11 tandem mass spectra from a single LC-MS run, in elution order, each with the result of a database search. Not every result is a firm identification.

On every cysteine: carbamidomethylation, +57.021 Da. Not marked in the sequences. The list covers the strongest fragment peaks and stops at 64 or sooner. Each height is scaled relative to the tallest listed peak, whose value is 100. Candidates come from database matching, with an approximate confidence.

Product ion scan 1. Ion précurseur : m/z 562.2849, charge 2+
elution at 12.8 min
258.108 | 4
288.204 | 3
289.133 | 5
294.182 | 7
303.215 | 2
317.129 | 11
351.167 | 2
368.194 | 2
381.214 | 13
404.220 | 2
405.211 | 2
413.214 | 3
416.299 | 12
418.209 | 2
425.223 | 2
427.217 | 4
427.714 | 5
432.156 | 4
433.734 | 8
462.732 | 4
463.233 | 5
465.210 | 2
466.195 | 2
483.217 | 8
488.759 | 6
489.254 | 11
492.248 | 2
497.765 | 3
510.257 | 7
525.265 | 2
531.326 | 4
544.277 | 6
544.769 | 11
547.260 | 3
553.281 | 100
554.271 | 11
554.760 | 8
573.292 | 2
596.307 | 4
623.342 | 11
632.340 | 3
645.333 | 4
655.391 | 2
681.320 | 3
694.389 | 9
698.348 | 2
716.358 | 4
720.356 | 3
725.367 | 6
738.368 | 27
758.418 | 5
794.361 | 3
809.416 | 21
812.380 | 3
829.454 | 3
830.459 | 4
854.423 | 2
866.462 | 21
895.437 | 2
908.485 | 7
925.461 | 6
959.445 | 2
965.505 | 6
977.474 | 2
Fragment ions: 294.18 y2; 381.21 y3; 510.26 y4; 623.34 y5; 738.37 y6; 866.46 y7; 433.73 y7++; 497.77 y8++; 258.11 b2; 492.25 y4-H2O; 720.36 y6-H2O; 425.22 y7-NH3++; 488.76 y8-H2O++; 489.25 y8-NH3++; 368.19 b3-H2O; 483.22 b4-H2O; 596.31 b5-H2O; 812.38 b7-H2O; 959.45 b8-H2O; 553.28 parent-H2O++
Putative peptide: EQKDLESFK
Est. probability: 0.99
Close rivals: none
Mods: none | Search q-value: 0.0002 | Protein: Uncharacterized protein (MXAN_2454, Q1D9J9) | Measured neutral mass: 1122.555 Da

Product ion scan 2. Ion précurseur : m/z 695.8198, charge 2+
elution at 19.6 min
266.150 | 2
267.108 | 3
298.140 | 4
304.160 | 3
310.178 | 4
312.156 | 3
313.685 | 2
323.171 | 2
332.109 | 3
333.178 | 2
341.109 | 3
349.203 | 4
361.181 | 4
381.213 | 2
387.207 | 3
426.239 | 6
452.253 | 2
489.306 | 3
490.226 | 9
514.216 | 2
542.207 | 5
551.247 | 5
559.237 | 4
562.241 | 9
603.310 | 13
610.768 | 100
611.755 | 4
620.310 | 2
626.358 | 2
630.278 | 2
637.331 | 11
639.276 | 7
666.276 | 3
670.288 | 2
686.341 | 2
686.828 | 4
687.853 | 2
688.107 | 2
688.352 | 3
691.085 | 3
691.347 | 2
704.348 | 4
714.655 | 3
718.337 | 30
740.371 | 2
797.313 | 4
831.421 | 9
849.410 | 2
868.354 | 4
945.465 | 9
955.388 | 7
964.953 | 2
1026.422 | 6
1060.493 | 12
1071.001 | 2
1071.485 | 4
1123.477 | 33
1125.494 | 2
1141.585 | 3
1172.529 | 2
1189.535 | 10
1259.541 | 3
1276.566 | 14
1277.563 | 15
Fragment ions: 333.18 y3; 551.25 y5; 666.28 y6; 797.31 y7; 868.35 y8; 955.39 y9; 1026.42 y10; 1123.48 y11; 562.24 y11++; 610.77 y12++; 1277.56 y13; 639.28 y13++; 1259.54 y13-H2O; 630.28 y13-H2O++; 266.15 int. PPA; 323.17 int. GPPA
Putative peptide: IGPPASAMDSMGEK
Est. probability: 0.99
Close rivals: none
Mods: none | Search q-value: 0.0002 | Protein: Propionyl-CoA carboxylase, alpha subunit (pccA, Q1DDA2) | Measured neutral mass: 1389.625 Da

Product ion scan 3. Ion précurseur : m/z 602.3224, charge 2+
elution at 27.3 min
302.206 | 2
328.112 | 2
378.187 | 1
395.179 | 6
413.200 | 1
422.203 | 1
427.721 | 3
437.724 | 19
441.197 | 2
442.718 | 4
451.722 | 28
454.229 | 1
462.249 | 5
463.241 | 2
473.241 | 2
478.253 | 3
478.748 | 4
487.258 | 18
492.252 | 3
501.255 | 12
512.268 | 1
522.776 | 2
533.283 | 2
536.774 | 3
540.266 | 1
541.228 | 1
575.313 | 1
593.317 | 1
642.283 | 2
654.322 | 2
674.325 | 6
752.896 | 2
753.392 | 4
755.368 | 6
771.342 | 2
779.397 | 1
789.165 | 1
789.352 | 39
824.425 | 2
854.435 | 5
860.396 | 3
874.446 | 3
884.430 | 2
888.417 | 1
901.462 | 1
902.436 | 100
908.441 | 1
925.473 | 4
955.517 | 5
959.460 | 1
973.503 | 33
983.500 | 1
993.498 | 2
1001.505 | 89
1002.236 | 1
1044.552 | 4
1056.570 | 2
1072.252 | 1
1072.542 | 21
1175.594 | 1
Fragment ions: 302.21 y3; 955.52 y9; 1056.57 y10; 462.25 b4; 674.33 b6; 789.35 b7; 395.18 b7++; 902.44 b8; 451.72 b8++; 1001.51 b9; 501.26 b9++; 1072.54 b10; 536.77 b10++; 771.34 b7-H2O; 884.43 b8-H2O; 442.72 b8-H2O++; 983.50 b9-H2O; 492.25 b9-H2O++; 874.45 a8; 973.50 a9; 1044.55 a10; 593.32 parent-H2O++; 328.11 int. PDD; 441.20 int. PDDL; 540.27 int. PDDLV
Putative peptide: FTGRPDDLVAL
Est. probability: 0.99
Close rivals: none
Mods: none | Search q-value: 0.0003 | Protein: Aconitate hydratase (acnA, Q1DCK3) | Measured neutral mass: 1202.630 Da

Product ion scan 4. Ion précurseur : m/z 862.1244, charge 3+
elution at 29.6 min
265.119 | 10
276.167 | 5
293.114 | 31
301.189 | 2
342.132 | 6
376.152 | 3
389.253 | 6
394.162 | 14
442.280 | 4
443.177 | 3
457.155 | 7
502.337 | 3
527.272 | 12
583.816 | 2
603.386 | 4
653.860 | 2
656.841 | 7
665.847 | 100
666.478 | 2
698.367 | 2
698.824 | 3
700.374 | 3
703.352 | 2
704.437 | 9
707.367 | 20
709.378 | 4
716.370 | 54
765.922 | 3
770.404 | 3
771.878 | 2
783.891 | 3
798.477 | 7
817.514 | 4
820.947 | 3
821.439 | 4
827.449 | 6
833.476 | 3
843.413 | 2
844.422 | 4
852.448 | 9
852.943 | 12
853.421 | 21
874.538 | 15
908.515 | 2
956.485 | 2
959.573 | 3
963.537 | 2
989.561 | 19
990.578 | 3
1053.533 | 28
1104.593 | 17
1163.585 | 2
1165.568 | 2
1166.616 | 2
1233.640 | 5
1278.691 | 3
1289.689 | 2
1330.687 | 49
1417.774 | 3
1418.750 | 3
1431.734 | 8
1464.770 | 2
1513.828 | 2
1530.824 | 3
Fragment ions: 442.28 y4; 770.40 y8; 827.45 y9; 956.49 y10; 1053.53 y11; 527.27 y11++; 1166.62 y12; 583.82 y12++; 1289.69 b12; 709.38 b13++; 1530.82 b14; 765.92 b14++; 700.37 b13-H2O++; 1513.83 b14-NH3
Putative peptide: QSDQLPSHVLLAQLPEGGAAEPLGR isolated at M+1
Est. probability: 0.65
Close rivals: none
Measured neutral mass: 2583.351 Da (M+1 peak)

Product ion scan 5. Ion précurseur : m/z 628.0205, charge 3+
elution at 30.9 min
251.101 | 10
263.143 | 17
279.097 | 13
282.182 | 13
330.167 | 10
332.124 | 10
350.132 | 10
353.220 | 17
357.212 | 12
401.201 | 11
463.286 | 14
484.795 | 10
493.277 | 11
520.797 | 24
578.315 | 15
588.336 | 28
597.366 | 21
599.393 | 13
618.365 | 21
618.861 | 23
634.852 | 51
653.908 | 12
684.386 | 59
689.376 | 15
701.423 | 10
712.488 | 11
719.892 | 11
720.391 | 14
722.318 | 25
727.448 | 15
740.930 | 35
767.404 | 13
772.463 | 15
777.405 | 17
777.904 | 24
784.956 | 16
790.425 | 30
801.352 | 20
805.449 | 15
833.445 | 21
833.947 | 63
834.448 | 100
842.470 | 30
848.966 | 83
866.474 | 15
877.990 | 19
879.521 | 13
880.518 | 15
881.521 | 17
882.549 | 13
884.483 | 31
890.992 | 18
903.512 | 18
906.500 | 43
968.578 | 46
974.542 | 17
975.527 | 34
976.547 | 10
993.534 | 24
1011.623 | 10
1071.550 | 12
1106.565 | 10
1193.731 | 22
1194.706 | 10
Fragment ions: 463.29 y8++; 520.80 y9++; 578.32 y10++; 634.85 y11++; 684.39 y12++; 740.93 y13++; 805.45 y14++; 848.97 y15++; 884.48 y16++; 401.20 b4; 330.17 int. SEL
Putative peptide: LASELVIDDIVPGDRLR isolated at M+1
Est. probability: 0.99
Close rivals: none
Mods: none | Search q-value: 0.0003 | Protein: Carboxyl transferase domain protein (MXAN_3759, Q1D5Y2) | Measured neutral mass: 1881.040 Da (M+1 peak)

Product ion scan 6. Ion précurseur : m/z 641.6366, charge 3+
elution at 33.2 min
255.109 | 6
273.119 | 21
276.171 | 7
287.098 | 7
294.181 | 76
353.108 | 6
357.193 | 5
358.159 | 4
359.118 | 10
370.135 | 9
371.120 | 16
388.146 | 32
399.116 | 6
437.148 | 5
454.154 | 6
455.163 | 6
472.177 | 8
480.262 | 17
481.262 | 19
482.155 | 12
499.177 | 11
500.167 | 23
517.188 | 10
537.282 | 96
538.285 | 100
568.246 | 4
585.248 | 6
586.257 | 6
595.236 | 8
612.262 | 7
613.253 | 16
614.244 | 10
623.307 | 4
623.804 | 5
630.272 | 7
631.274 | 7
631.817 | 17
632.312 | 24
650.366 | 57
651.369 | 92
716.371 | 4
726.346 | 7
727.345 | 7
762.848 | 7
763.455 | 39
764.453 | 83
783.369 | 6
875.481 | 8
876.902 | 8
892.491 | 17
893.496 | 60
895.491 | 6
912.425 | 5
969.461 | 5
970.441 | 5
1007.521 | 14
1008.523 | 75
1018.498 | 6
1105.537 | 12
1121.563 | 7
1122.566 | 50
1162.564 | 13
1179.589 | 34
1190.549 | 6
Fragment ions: 762.85 y15++; 876.90 y17++; 912.43 y18++
Putative peptide: VADLNAFAETSGFAAGFGR with a sodium ion in place of a proton (+21.982 Da) (unlocalised)
Est. probability: 0.35
Close rivals: GVVCEDTSDLESVARER isolated at M+1 - 0.20
Measured neutral mass: 1921.888 Da

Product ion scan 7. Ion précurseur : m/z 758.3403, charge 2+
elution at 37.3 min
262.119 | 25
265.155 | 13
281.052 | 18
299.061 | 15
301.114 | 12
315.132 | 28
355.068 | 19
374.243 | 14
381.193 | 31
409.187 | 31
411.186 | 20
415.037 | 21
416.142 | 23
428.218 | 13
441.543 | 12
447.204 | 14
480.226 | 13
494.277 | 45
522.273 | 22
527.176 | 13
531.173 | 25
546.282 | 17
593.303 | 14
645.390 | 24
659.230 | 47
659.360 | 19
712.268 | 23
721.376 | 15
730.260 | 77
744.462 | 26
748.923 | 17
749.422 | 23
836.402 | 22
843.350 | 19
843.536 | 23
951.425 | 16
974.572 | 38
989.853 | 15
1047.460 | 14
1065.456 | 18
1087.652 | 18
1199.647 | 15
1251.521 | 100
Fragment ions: 265.16 y2; 262.12 b3; 409.19 b4; 522.27 b5; 593.30 b6; 721.38 b7; 836.40 b8; 951.43 b9; 1065.46 b11; 1251.52 b13; 1047.46 b11-H2O; 381.19 a4; 494.28 a5; 301.11 int. DGGA; 315.13 int. AQD; 416.14 int. QDDG
Putative peptide: GFGFIAQDDGGADVF
Est. probability: 0.99
Close rivals: none
Mods: none | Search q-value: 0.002 | Protein: Cold-shock protein CspA (cspA, Q1DBV4) | Measured neutral mass: 1514.666 Da

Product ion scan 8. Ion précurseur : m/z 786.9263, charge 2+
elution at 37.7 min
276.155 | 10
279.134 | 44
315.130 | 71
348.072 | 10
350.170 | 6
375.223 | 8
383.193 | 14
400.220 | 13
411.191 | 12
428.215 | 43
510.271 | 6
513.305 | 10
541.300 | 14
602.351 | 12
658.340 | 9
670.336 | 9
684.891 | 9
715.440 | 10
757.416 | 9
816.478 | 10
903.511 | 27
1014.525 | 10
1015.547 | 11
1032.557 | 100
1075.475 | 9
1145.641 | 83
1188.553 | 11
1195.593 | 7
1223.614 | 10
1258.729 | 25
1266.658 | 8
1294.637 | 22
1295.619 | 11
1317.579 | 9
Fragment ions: 276.16 y2; 375.22 y3; 602.35 y5; 715.44 y6; 816.48 y7; 903.51 y8; 1032.56 y9; 1145.64 y10; 1258.73 y11; 315.13 b3; 428.22 b4; 541.30 b5; 670.34 b6; 684.89 y12-H2O++; 411.19 b4-NH3; 400.22 a4; 513.31 a5
Putative peptide: N[Deamidated]AQLIESTLNLVEK
Est. probability: 0.85
Close rivals: NAQ[Deamidated]LIESTLNLVEK - 0.05
Mods: deamidation on N1 | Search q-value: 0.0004 | Protein: DUF1521 domain-containing protein (MXAN_2458, Q1D9J5) | Measured neutral mass: 1571.838 Da

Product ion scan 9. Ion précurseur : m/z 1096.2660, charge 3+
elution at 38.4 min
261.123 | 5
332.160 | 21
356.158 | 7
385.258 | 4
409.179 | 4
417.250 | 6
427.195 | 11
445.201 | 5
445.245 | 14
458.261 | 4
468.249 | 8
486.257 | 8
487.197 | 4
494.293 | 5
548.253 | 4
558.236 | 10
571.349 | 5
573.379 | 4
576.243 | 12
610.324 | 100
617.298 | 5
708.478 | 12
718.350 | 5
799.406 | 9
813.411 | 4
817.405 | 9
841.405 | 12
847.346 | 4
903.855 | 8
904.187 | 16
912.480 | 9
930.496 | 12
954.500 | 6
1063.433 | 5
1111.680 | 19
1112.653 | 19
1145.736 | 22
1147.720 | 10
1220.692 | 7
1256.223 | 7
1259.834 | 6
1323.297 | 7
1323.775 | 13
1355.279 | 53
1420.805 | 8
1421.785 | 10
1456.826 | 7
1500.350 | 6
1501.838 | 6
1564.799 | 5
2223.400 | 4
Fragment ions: 385.26 y3; 708.48 y6; 1145.74 y10; 573.38 y10++; 1111.68 y20++; 1220.69 y22++; 1256.22 y23++; 1355.28 y25++; 1420.81 y26++; 445.20 b6; 576.24 b7; 1063.43 b12; 356.16 b5-H2O; 427.20 b6-H2O; 558.24 b7-H2O; 548.25 a7; 486.26 int. KEDI
Putative peptide: GSAASAMPTAM[Oxidation]APPGLINKEDIPQVLPILPLR isolated at M+2
Est. probability: 0.90
Close rivals: none
Mods: oxidation on M11 | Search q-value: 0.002 | Measured neutral mass: 3285.776 Da (M+2 peak)

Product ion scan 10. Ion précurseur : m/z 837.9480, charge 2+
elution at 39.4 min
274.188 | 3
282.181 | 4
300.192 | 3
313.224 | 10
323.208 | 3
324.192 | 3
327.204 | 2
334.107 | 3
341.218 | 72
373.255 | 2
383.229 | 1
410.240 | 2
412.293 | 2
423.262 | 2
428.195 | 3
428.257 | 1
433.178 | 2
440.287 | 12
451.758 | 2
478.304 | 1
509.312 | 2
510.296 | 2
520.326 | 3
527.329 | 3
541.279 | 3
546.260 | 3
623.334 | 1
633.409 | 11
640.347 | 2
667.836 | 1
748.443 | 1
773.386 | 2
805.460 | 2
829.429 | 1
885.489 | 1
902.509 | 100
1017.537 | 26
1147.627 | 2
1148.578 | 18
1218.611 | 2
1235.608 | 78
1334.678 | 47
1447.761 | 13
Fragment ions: 274.19 y2; 373.26 y3; 520.33 y4; 633.41 y5; 805.46 y7; 902.51 y8; 451.76 y8++; 1017.54 y9; 1148.58 y10; 1235.61 y11; 1334.68 y12; 667.84 y12++; 1447.76 y13; 341.22 b3; 440.29 b4; 773.39 b7; 885.49 y8-NH3; 323.21 b3-H2O; 324.19 b3-NH3; 423.26 b4-NH3; 509.31 b5-H2O; 510.30 b5-NH3; 640.35 b6-H2O; 313.22 a3; 412.29 a4; 829.43 parent-NH3++; 282.18 int. LVS-H2O; 300.19 int. LVS; 334.11 int. SMD; 433.18 int. VSMD
Putative peptide: NLLVSMDPGDLFVVR
Est. probability: 0.99
Close rivals: none
Mods: none | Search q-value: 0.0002 | Protein: carbonic anhydrase (cynT, Q1D328) | Measured neutral mass: 1673.881 Da

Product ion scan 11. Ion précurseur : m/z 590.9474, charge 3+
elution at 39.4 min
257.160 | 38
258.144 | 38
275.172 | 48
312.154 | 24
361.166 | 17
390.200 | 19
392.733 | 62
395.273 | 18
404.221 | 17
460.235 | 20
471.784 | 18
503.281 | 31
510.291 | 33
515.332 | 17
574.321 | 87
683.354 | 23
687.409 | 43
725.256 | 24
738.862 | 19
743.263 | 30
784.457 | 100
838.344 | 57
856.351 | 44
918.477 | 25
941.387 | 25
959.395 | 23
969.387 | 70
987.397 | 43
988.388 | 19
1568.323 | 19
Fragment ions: 275.17 y2; 390.20 y3; 503.28 y4; 574.32 y5; 687.41 y6; 784.46 y7; 392.73 y7++; 683.35 y11++; 743.26 b5; 856.35 b6; 987.40 b7; 257.16 y2-H2O; 258.14 y2-NH3; 738.86 y12-H2O++; 725.26 b5-H2O; 838.34 b6-H2O; 969.39 b7-H2O; 959.40 a7; 510.29 int. PLALD
Putative peptide: EFEWELMPLALDQK with a sodium ion in place of a proton (+21.982 Da) (unlocalised)
Est. probability: 0.90
Close rivals: none
Protein: Oxidoreductase, aldo/keto reductase family (MXAN_7043, Q1CWR7) | Measured neutral mass: 1769.820 Da

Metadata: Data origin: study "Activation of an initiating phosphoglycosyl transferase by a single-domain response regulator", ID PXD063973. This one is from Myxococcus xanthus DK 1622. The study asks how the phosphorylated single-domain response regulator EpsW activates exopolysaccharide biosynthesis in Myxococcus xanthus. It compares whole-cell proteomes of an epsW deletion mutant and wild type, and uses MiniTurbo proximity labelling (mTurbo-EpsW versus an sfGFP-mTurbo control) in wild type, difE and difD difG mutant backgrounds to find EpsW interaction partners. Sample conditions: strain: DK1622 background; material: cells. Cleaved with trypsin. These are HCD spectra acquired on Orbitrap Exploris 480.